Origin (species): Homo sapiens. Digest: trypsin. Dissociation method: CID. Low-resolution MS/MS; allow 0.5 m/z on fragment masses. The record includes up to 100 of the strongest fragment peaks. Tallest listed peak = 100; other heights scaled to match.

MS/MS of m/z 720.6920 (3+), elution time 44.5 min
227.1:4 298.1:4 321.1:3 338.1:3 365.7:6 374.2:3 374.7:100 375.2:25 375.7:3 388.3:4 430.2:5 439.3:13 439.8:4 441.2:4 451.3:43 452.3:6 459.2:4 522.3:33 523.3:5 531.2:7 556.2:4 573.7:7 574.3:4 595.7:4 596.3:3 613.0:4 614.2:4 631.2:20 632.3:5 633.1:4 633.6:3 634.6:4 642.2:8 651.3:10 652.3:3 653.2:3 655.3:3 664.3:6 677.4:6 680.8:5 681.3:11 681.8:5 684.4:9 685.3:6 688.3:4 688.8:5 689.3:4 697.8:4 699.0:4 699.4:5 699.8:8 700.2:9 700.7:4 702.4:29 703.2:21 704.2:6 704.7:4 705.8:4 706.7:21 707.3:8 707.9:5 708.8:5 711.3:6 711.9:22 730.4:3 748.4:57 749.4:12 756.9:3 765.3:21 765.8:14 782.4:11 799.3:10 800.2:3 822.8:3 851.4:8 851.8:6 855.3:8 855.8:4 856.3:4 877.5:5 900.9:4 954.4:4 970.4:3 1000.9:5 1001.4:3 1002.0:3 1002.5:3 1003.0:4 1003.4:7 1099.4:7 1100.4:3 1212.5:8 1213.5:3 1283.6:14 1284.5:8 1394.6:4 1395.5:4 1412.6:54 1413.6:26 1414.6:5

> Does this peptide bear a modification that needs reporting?
Yes, it has a TMTpro tag on K18.

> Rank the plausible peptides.
ETEVGDPAGNELAEPEAK(+304.21)
Certainty: 99%

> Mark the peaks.
- 451.3: y1
- 522.3: y2
- 651.3: y3
- 748.4: y4
- 374.7: y4^2+
- 877.5: y5
- 439.3: y5^2+
- 681.3: y10^2+
- 765.3: y12^2+
- 851.4: y14^2+
- 900.9: y15^2+
- 459.2: b4
- 631.2: b6
- 799.3: b8
- 970.4: b10
- 1099.4: b11
- 1212.5: b12
- 1283.6: b13
- 642.2: b13^2+
- 1412.6: b14
- 706.7: b14^2+
- 855.3: b17^2+
- 730.4: y4-H2O
- 441.2: b4-H2O
- 1394.6: b14-H2O
- 700.2: a7
- 452.3: y1 M+1
- 523.3: y2 M+1
- 632.3: b6 M+1
- 652.3: y3 M+1
- 749.4: y4 M+1
- 800.2: b8 M+1
- 1100.4: b11 M+1
- 1213.5: b12 M+1
- 1284.5: b13 M+1
- 1413.6: b14 M+1

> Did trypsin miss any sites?
No.